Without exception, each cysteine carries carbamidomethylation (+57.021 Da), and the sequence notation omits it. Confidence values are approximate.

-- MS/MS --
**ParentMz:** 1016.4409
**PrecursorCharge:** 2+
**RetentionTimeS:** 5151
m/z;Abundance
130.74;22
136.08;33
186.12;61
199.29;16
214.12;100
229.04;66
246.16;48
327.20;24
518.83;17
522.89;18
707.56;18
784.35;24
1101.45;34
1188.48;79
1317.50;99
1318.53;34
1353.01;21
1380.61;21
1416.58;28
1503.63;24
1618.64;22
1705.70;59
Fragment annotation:
m/z 246.16: y(2) +AR
m/z 784.35: y(6)
m/z 1101.45: y(9) +SDD
m/z 1188.48: y(10) +S
m/z 1416.58: y(12) +VE
m/z 1503.63: y(13) +S
m/z 1618.64: y(14) +D
m/z 1705.70: y(15) +S
m/z 214.12: b(2) +NV
m/z 327.20: b(3) +L
m/z 186.12: a(2)
Call: NVLSDSVESSDDEFFDAR
Estimated confidence: 0.99
Other contenders: none close
Chemical formula: C85H126N22O36 | Monoisotopic mass: 2030.8705 Da | Precursor mass error: -1.6 ppm | Bond coverage: 9 of 17 | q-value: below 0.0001 | Protein match: Membrane-associated phosphatidylinositol transfer protein 3 (PITPNM3, Q9BZ71) | Precursor neutral mass: 2030.867 Da

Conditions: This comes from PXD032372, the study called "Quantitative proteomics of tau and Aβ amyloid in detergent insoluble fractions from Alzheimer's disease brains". The sample originates from Homo sapiens. The sample: material: frontal cortex; clinical group: Alzheimer's disease. Digestion of the proteins employed trypsin. Acquired on Orbitrap Eclipse with HCD.